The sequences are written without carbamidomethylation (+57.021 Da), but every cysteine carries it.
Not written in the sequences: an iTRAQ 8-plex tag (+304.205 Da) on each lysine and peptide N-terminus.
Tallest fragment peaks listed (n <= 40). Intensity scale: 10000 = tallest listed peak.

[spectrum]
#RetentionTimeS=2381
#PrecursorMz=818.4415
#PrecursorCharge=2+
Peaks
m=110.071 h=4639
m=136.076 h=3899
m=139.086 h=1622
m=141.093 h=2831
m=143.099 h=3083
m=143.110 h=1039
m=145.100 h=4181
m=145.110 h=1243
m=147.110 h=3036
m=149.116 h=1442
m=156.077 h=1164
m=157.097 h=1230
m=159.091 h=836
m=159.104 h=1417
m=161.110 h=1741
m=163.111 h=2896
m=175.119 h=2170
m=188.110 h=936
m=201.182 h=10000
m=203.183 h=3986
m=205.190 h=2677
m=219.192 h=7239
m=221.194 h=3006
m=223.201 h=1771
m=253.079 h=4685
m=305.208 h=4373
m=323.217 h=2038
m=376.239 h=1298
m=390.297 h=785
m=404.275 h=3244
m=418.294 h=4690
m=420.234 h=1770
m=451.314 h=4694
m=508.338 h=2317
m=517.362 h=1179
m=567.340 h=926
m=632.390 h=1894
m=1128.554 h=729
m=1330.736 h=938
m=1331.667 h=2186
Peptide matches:
1. LVDSYMDGK | 99%
Mods: only the fixed ones
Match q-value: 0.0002
From protein: S-(hydroxymethyl)glutathione dehydrogenase (C7M84_023832, A0A423U2Q9)
Protein positions: 332-340
Species: Penaeus vannamei
Neutral mass: 1634.868 Da
Residues whose order the peaks leave open: S4-D7
Peaks accounted for: immonium Y at 136.076 | a1 at 390.297 | b1 at 418.294 | y1 at 451.314 | y2 at 508.338 | b2 at 517.362 | b3 at 632.390 | b7 at 1128.554

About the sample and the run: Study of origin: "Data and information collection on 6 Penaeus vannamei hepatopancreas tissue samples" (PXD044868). Organism(s): Penaeus vannamei. Sample details: material: hepatopancreas; treatment: white spot syndrome virus infection; time: 12 h post infection. Protease used: trypsin. Instrument for these spectra: Q Exactive HF.